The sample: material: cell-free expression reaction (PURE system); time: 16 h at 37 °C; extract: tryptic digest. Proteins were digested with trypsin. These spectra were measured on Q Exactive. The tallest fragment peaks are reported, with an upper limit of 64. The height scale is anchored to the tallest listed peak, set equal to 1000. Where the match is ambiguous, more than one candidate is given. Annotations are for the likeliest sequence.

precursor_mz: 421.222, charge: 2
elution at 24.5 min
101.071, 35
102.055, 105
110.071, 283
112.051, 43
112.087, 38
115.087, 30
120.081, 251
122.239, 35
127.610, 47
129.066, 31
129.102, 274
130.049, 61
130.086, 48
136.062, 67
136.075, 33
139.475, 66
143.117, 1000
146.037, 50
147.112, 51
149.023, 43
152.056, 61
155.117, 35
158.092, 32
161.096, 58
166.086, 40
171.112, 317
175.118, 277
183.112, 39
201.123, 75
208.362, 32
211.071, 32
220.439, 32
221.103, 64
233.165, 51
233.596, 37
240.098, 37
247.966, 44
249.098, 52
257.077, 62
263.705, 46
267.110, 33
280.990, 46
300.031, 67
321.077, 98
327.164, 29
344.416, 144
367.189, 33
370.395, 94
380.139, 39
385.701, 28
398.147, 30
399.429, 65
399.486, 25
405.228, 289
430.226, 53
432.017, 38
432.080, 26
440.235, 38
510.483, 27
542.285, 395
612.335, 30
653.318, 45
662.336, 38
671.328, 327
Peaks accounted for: {"175.12": "y1", "405.23": "y3", "542.29": "y4", "671.33": "y5", "385.70": "y6^2", "171.11": "b2", "158.09": "y1-NH3", "653.32": "y5-H2O", "327.16": "y5-H2O^2", "143.12": "a2", "249.10": "int. EH-H2O", "267.11": "int. EH", "380.14": "int. EHM-H2O", "398.15": "int. EHM", "102.06": "immonium E", "110.07": "immonium H", "112.09": "immonium R-NH3"}
Rank 1: AVEHMVR
Reliability: 98%
Other possibilities: n/a
PTMs: none
Monoisotopic mass: 840.4276 Da
Backbone bonds with an ion: 5 of 6
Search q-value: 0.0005
Protein: Cell division protein FtsZ (ftsZ, P0A9A8)
Termini: one end was not made by the enzyme
Order not fixed by the main ion series: M5-V6